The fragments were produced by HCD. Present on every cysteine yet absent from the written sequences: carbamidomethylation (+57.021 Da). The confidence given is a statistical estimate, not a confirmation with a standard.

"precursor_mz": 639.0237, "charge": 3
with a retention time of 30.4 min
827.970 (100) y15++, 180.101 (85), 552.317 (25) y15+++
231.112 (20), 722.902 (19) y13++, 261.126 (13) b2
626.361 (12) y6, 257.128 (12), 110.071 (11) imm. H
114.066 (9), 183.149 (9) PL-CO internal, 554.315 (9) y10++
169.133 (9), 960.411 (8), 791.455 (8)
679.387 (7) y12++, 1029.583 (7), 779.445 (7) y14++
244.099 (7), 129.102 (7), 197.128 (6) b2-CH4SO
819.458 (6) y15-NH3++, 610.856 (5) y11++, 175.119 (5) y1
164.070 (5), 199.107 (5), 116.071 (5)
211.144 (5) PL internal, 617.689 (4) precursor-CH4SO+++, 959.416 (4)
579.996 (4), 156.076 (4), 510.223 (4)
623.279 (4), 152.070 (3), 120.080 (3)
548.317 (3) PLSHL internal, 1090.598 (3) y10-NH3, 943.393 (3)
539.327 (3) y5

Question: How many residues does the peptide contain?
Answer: It has 17 residues.

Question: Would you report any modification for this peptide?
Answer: Yes - oxidation on M2.

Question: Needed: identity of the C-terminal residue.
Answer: Arginine (R).

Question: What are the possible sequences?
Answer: LM[Oxidation]PLSHLPLRDSPPLGR - 99%